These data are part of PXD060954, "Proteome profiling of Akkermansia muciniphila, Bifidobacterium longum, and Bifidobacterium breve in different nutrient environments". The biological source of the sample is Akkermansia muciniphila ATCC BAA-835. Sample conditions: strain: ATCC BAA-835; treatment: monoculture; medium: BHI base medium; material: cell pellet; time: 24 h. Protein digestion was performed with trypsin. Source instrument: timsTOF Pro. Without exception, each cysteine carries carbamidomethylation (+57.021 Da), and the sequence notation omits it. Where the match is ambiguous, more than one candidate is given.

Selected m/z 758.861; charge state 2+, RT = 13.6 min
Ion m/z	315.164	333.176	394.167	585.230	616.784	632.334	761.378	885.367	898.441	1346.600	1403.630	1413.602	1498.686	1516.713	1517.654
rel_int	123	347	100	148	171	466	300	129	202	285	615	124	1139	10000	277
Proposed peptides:
* LGNGNYHEWIEGK	0.99
Modifications: none
Backbone bonds with an ion: 7 of 12
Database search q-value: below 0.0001
Order not shown by the fragments: G4-Y6, W9-I10, E11-K13
Matched peaks:
- y3-H2O, 315.164
- y3, 333.176
- y10++, 616.784
- y5, 632.334
- y6, 761.378
- b8, 885.367
- y7, 898.441
- y11, 1346.600
- y12, 1403.630
- parent, 1516.713